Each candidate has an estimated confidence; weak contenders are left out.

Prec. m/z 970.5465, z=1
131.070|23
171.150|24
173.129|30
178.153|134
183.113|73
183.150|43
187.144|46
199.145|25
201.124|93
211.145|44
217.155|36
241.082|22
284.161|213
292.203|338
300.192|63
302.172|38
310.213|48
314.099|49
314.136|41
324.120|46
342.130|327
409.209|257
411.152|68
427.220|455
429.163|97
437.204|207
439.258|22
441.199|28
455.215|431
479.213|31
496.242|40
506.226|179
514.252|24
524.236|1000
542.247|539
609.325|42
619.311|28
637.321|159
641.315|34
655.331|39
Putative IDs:
  (pyro)-QETISLVVV (prob. 99%)
Mods: cyclisation to pyroglutamate on the N-terminus
Calculated monoisotopic mass: 969.5383 Da
Mass error: +1.0 ppm
Intensity explained: 70%
Protein: Interferon-induced GTP-binding protein Mx1 (MX1, P20591)
Precursor neutral mass: 969.539 Da
Order taken from the database: Q1-E2
Fragment annotation:
173.13: int IS-CO
183.11: int IS-H2O
199.15: y2-H2O
201.12: int IS
217.16: y2
241.08: b2
284.16: int TIS-H2O
300.19: int SLV
302.17: int TIS
314.14: a3
342.13: b3
427.22: a4
437.20: b4-H2O
455.22: b4
514.25: a5
524.24: b5-H2O
542.25: b5
637.32: b6-H2O
655.33: b6

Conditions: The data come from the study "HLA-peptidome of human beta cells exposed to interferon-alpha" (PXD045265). Sample source (organism): Homo sapiens. Immunopeptidomics of the human ECN90 beta-cell line, resting or exposed to interferon-alpha, to see how the cytokine changes the HLA class I peptide repertoire. Only interferon-alpha-treated runs are present in this subset, with biological replicates split into odd and even HPLC fractions. Sample details: strain: ECN90 beta-cell line; material: pancreatic beta cells; treatment: interferon-alpha; fraction: odd HPLC fractions pool. These peptides were analyzed without prior protease digestion. Instrument: Q Exactive HF.